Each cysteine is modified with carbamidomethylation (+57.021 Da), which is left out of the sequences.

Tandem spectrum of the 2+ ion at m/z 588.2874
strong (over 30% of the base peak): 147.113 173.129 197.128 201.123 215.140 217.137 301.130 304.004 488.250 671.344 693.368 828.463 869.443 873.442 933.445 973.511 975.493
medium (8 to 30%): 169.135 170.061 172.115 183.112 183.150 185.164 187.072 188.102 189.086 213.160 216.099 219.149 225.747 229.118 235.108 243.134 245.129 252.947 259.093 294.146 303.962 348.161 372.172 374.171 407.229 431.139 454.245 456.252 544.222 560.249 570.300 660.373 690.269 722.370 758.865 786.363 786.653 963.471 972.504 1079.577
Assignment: EIFDTYIM(+15.99)K - very strong, 99%
Elemental formula: C54H82N10O17S
Calculated monoisotopic mass: 1174.5580 Da
Mass error: +1.9 ppm
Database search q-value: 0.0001
Protein: Beta-adrenergic receptor kinase 1 (GRK2, P21146)
Order not fixed by the main ion series: E1-I2
Marked peaks: 147.113 y1, 215.140 a2, 243.134 b2, 294.146 y2, 407.229 y3, 570.300 y4, 671.344 y5, 722.370 y6-CH4SO, 786.363 y6, 869.443 y7-CH4SO, 933.445 y7

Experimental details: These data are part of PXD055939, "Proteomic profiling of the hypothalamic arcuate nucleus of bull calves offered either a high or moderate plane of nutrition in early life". Origin (species): Bos taurus. Enzyme: trypsin. Mass spectrometer: Q Exactive HF. Fragmentation method: HCD.